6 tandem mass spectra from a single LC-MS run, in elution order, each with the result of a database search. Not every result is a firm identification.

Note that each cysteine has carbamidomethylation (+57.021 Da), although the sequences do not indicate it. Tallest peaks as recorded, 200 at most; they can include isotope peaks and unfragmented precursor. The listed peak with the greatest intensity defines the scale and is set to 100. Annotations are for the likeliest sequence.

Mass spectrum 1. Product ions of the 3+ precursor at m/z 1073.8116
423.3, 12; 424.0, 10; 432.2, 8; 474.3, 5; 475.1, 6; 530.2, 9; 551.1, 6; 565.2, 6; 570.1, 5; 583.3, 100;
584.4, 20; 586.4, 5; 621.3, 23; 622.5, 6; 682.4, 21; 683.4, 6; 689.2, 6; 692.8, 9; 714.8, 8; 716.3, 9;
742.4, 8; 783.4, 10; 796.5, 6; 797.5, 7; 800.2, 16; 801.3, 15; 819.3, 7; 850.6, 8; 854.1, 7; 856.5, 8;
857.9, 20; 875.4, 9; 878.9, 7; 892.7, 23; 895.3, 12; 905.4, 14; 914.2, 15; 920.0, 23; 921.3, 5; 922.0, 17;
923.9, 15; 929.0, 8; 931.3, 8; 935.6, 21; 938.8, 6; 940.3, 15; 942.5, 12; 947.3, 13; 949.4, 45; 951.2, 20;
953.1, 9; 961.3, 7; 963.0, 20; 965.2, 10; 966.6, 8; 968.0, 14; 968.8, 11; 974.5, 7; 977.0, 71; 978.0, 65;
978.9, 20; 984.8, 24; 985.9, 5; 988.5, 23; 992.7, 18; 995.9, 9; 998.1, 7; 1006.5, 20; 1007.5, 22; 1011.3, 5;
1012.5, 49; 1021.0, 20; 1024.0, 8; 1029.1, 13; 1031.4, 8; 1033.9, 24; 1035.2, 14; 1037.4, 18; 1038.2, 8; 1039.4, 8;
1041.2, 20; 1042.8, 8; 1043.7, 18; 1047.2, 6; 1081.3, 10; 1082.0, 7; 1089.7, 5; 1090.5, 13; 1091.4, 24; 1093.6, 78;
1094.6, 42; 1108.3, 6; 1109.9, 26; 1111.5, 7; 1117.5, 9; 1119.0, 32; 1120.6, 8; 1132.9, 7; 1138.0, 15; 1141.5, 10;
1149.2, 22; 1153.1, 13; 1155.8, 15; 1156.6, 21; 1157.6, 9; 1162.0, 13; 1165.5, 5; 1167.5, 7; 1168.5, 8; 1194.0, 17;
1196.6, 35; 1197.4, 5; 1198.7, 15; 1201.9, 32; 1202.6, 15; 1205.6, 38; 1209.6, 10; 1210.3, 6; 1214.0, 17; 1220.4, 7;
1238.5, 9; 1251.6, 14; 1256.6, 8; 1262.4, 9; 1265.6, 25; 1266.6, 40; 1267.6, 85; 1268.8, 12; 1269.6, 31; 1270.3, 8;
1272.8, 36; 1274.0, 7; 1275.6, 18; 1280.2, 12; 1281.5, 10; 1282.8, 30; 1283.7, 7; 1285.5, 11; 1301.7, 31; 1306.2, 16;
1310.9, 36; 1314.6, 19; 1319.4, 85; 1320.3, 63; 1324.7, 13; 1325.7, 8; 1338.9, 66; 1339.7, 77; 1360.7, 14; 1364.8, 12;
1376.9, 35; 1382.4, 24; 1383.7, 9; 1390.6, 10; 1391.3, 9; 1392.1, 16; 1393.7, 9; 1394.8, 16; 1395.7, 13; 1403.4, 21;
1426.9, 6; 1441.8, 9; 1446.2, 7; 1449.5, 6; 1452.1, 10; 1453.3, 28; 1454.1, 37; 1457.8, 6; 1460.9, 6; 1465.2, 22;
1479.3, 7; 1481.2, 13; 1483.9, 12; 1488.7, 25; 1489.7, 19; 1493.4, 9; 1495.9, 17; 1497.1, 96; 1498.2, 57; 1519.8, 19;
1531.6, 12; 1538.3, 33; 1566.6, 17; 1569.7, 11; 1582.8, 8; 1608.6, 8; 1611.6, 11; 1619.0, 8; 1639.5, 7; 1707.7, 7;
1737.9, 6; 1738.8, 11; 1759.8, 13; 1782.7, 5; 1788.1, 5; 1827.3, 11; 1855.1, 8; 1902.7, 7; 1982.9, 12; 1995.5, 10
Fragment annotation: 423.3 (y3), 583.3 (y4), 682.4 (y5), 949.4 (y8), 1006.5 (y9), 1093.6 (y10), 1265.6 (y12), 1393.7 (y13), 1737.9 (y16), 920.0 (y17^2), 977.0 (y19^2), 1012.5 (y20^2), 1201.9 (y24^2), 1281.5 (y25^2), 1453.3 (y28^2), 1497.1 (y29^2), 1196.6 (b11), 1267.6 (b12), 1324.7 (b13), 1269.6 (b26^2), 1319.4 (b27^2), 565.2 (y4-18), 988.5 (y9-18), 1168.5 (a11), 584.4 (y4 13C), 683.4 (y5 13C), 1094.6 (y10 13C), 1197.4 (b11 13C), 1268.8 (b12 13C), 1325.7 (b13 13C)
Match: VQSTELCAGHLAGGTD[Dehydrated]SCQGDSGGPLVCFEK
Confidence: 45%
Lower-ranked matches: VQSTELCAGHLAGGT[Dehydrated]DSCQGDSGGPLVCFEK, 25%; VQSTELCAGHLAGGTDS[Dehydrated]CQGDSGGPLVCFEK, 20%
Localization is not certain.
From protein: Plasminogen (PLG, P00747); Neutral mass: 3218.413 Da

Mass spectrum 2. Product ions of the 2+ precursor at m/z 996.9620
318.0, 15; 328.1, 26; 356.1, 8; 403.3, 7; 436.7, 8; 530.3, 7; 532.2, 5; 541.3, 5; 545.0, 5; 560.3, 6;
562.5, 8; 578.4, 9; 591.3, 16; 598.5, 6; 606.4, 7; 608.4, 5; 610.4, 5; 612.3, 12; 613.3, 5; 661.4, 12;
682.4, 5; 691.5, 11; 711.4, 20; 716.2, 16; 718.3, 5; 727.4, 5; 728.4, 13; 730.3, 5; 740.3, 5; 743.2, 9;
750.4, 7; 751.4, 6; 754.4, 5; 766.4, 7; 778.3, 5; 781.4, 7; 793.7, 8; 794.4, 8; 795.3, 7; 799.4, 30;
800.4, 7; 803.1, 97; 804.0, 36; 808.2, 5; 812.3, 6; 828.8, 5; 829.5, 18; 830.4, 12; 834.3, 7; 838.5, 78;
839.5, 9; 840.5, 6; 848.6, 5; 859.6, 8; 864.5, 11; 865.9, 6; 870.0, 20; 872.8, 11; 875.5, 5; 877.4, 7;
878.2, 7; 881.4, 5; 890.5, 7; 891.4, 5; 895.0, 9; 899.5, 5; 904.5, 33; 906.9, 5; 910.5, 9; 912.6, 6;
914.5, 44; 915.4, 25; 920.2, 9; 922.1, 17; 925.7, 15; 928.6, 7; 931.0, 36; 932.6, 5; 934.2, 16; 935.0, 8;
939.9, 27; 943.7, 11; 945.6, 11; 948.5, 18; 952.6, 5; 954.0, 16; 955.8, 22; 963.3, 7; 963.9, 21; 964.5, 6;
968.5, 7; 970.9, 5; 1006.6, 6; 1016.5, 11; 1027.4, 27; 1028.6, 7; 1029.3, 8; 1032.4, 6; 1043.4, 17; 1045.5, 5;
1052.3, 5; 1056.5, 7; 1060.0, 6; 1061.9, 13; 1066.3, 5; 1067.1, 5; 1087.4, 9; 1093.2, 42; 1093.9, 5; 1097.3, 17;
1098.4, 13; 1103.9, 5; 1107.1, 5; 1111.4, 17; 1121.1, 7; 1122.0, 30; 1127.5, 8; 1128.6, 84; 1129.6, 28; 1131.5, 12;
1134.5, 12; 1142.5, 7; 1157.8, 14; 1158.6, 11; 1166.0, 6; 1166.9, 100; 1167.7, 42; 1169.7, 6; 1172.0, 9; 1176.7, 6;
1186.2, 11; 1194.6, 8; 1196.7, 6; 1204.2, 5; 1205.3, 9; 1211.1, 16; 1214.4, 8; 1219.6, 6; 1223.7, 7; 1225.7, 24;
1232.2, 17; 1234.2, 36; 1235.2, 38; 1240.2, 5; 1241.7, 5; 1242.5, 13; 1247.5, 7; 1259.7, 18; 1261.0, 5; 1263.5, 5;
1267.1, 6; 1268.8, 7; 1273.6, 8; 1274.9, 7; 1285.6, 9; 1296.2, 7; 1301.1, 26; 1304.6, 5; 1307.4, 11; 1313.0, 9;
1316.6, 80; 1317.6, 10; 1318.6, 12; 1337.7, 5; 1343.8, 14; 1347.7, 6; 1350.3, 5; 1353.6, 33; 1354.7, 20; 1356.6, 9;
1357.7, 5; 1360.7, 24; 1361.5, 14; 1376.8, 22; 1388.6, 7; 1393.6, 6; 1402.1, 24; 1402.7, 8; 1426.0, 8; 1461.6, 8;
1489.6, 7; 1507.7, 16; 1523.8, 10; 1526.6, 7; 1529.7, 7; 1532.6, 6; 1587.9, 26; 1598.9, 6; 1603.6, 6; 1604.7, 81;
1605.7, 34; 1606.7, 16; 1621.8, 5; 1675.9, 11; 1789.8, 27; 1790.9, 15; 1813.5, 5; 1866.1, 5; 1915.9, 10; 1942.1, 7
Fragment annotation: 591.3 (y6), 728.4 (y7), 799.4 (y8), 914.5 (y9), 1027.4 (y10), 1128.6 (y11), 1259.7 (y12), 1360.7 (y13), 1507.7 (y14), 754.4 (y14^2), 1604.7 (y15), 803.1 (y15^2), 1675.9 (y16), 838.5 (y16^2), 1194.6 (b11), 1402.7 (b13), 1789.8 (b17), 711.4 (y7-17), 781.4 (y8-18), 1489.6 (y14-18), 948.5 (b9-18), 1176.7 (b11-18), 800.4 (y8 13C), 915.4 (y9 13C), 1028.6 (y10 13C), 1129.6 (y11 13C), 1361.5 (y13 13C), 1605.7 (y15 13C), 1790.9 (b17 13C)
Match: SVMAPFTMTIDAHTNGN[Deamidated]GK
Confidence: 85%
Lower-ranked matches: SVMAPFTMTIDAHTN[Deamidated]GNGK, 10%
Localization is not certain.
Matched intensity: 28%; Bond coverage: 12 of 18; From protein: Apolipoprotein B-100 (APOB, P04114); Neutral mass: 1991.909 Da

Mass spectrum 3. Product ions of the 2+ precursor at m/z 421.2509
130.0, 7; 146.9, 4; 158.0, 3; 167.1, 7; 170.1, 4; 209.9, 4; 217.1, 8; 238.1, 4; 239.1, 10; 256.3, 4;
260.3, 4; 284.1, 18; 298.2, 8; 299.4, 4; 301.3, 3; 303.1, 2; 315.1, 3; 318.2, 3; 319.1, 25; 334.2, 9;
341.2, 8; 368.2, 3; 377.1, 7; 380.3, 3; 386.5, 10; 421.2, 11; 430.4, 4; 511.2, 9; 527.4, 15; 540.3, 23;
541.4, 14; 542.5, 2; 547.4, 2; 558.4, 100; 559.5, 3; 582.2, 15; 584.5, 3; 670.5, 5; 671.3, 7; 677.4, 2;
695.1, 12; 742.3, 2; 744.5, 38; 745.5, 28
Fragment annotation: 146.9 (y1), 260.3 (y2), 430.4 (y4), 558.4 (y5), 744.5 (y6), 284.1 (b2), 511.2 (b4), 582.2 (b5), 695.1 (b6), 130.0 (y1-17), 540.3 (y5-18), 677.4 (b6-18), 559.5 (y5 13C)
Match: PWQVAIK
Confidence: 99%
Lower-ranked matches: -
Matched intensity: 51%; Bond coverage: 6 of 6; From protein: Complement factor I (CFI, P05156); Neutral mass: 840.487 Da

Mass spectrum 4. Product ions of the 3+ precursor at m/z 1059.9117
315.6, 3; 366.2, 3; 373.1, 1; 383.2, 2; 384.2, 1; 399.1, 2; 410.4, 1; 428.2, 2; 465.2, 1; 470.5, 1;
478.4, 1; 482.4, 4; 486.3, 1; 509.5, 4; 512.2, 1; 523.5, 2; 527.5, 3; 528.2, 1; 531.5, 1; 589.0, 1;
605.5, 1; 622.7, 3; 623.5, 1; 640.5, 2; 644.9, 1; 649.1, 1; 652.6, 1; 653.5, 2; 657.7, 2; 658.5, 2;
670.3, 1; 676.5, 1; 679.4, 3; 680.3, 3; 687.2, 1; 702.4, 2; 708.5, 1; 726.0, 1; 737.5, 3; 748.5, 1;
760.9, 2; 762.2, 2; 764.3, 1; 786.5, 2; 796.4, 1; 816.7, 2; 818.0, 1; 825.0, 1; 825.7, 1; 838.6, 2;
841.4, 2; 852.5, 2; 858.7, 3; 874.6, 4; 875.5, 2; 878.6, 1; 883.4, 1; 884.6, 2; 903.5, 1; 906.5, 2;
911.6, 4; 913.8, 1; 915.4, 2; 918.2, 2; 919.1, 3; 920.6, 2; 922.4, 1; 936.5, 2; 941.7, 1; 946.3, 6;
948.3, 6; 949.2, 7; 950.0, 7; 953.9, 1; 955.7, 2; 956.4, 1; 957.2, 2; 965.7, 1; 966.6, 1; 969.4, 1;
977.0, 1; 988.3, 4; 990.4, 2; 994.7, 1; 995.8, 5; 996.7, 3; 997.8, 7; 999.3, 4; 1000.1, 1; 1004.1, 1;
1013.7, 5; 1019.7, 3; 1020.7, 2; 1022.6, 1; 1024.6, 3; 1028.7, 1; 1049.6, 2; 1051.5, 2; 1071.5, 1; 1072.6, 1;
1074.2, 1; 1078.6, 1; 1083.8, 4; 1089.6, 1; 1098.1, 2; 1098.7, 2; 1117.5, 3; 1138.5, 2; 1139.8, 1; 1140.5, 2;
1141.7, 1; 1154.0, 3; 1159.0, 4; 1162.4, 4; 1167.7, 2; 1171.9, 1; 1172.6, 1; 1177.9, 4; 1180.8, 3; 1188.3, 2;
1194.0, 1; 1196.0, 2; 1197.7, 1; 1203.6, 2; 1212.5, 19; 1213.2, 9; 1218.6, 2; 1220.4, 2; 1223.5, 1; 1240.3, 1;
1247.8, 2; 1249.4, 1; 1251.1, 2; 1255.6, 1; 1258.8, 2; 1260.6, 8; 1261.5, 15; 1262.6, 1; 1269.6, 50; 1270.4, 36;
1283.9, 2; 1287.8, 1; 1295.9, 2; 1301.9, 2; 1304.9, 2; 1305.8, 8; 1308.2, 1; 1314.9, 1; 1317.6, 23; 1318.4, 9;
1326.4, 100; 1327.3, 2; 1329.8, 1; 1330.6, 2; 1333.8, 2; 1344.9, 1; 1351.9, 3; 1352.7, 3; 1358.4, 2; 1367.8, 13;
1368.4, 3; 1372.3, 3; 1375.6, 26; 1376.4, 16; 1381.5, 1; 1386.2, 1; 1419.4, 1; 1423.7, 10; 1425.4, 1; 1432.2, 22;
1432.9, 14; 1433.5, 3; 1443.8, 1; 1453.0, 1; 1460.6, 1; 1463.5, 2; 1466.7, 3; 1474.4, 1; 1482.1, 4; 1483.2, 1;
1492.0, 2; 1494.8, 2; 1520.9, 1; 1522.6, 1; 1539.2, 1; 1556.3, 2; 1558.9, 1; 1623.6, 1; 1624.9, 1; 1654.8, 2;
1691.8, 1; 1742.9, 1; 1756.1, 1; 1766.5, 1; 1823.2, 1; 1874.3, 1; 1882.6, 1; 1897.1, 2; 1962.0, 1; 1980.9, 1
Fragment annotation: 658.5 (y6), 1305.8 (y11), 1098.1 (y19^2), 1162.4 (y20^2), 1212.5 (y21^2), 1269.6 (y22^2), 1326.4 (y23^2), 1375.6 (y24^2), 1432.2 (y25^2), 1482.1 (y26^2), 428.2 (b4), 527.5 (b5), 1049.6 (b19^2), 509.5 (b5-18), 737.5 (b7-17), 1260.6 (b22^2 or y22-18^2), 1317.6 (y23-18^2 or y23-17^2), 1423.7 (y25-18^2 or y25-17^2)
Match: NTVLVLNTQSLVFVQTDKPMYKPGQ[Deamidated]TVR
Confidence: 80%
Lower-ranked matches: -
Neutral mass: 3176.713 Da

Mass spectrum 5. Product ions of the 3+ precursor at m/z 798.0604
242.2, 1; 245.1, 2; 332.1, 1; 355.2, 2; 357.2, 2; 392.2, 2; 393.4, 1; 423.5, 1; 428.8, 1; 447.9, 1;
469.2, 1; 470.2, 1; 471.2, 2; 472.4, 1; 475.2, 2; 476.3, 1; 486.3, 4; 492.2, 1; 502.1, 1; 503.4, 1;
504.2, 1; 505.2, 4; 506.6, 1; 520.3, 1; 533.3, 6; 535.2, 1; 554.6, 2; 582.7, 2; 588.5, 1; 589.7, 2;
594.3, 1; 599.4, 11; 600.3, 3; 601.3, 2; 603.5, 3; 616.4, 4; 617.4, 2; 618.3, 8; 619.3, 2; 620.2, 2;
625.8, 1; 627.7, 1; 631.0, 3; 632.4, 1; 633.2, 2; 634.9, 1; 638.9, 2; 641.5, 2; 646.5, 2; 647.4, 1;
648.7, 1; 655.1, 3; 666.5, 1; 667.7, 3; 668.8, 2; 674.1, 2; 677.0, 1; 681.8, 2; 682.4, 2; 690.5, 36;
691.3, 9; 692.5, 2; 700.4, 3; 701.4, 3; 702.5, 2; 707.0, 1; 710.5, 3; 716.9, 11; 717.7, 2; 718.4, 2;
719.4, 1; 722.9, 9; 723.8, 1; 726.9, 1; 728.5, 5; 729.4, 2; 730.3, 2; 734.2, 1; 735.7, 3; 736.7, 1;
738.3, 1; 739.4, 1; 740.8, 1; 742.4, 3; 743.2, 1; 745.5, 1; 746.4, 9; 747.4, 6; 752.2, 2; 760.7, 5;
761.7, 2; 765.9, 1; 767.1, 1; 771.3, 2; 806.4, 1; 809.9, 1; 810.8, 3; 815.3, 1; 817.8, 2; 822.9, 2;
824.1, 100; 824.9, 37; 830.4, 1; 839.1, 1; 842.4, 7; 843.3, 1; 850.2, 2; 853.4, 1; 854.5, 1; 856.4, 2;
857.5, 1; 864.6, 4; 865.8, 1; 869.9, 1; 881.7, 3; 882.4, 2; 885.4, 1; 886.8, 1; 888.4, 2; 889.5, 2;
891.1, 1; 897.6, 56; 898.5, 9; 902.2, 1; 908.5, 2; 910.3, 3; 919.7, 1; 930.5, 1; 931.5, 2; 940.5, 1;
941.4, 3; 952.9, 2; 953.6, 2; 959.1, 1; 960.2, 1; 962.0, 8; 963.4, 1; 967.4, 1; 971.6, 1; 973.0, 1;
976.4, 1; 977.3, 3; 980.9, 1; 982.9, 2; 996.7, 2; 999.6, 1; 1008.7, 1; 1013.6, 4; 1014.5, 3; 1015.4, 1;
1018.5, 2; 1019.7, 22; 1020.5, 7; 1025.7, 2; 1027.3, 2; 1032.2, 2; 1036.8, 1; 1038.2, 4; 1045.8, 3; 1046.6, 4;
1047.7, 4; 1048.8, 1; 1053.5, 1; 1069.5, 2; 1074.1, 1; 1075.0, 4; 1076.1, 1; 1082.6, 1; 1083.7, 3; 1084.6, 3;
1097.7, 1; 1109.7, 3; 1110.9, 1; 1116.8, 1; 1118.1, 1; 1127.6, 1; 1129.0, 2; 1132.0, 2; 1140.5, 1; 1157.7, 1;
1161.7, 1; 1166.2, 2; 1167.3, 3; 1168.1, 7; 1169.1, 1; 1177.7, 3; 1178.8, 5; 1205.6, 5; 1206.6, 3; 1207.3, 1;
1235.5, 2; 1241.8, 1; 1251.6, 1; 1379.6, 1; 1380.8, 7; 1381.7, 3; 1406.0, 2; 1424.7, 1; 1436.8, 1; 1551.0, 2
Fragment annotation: 700.4 (y5), 771.3 (y6), 842.4 (y7), 690.5 (y12^2), 824.1 (y15^2), 897.6 (y16^2), 962.0 (y17^2), 1019.7 (y18^2), 1083.7 (y19^2), 722.9 (y19^3), 599.4 (b5), 746.4 (b6), 1013.6 (b9), 1109.7 (b20^2), 716.9 (y19-18^3), 600.3 (b5 13C), 843.3 (y7 13C)
Match: LLQDEFPGIPS[Formyl]PLDAAVECHR
Confidence: 85%
Lower-ranked matches: -
Matched intensity: 41%; Bond coverage: 10 of 20; From protein: Hemopexin (HPX, P02790); Neutral mass: 2391.159 Da

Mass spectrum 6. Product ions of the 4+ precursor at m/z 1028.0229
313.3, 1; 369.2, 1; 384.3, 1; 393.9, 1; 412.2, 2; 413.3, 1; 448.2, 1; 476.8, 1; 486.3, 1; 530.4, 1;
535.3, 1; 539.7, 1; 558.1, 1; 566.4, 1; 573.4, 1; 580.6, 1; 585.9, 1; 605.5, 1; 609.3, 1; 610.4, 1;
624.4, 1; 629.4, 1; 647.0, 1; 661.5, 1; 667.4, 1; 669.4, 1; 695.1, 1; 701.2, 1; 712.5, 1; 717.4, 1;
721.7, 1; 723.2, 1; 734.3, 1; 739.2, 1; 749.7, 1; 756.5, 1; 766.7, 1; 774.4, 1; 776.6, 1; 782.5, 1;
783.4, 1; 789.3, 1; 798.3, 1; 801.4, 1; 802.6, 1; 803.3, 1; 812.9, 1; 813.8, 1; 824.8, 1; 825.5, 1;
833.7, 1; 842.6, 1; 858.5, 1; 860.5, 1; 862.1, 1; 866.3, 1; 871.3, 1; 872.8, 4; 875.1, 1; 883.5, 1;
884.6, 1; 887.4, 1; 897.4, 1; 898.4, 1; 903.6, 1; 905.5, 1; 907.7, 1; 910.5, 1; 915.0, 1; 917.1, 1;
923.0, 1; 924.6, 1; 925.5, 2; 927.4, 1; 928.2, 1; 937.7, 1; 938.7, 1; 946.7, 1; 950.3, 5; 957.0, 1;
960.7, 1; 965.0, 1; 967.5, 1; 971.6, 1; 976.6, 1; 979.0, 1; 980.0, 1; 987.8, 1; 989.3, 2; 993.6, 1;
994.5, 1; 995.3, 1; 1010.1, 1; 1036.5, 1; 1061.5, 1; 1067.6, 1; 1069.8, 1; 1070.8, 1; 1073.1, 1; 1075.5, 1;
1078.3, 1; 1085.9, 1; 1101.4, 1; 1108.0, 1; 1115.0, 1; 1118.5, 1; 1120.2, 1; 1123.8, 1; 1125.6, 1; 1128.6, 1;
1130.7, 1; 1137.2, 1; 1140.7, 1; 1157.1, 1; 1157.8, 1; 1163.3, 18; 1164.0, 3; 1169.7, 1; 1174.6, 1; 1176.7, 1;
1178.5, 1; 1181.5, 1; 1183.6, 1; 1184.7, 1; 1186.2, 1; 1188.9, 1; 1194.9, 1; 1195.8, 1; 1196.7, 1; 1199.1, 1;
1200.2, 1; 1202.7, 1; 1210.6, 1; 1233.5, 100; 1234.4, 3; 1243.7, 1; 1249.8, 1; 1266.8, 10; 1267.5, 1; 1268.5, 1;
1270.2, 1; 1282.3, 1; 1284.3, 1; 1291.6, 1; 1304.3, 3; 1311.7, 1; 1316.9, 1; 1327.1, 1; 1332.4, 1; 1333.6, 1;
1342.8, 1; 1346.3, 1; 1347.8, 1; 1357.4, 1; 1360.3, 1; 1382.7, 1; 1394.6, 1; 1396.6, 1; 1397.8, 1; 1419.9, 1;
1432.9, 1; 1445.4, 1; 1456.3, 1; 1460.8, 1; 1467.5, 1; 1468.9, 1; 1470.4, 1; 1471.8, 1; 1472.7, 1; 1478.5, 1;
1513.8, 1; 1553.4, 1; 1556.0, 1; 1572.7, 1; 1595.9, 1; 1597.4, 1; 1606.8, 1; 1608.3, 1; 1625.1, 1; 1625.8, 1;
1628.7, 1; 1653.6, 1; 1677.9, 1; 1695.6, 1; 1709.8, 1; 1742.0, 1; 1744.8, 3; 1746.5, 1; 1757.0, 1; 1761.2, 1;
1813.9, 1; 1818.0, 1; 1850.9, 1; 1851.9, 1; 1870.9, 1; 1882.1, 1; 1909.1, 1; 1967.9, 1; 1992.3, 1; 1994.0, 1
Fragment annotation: 1233.5 (y23^2), 1163.3 (y32^3), 1266.8 (b12)
Match: AQLVPLPPSTYVEFTVSGTDCVAKEATEAAKCNLLAEK at M+1
Confidence: 55%
Lower-ranked matches: -
Neutral mass: 4108.062 Da (M+1 peak)

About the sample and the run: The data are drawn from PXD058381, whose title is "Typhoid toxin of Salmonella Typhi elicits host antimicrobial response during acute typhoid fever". The biological source of the sample is Homo sapiens. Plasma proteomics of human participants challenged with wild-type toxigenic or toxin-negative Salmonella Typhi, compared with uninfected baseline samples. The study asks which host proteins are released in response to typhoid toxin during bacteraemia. Plasma immunodepleted of 14 abundant proteins (MARS-14), acetone precipitated, S-Trap trypsin digestion; nanoLC (125 min gradient, C18) on Orbitrap Elite, label-free quantification with MaxQuant. Digestion enzyme: trypsin. Mass spectrometer: LTQ Orbitrap Elite. Fragmentation method: CID. Low-resolution MS/MS; allow 0.5 m/z on fragment masses.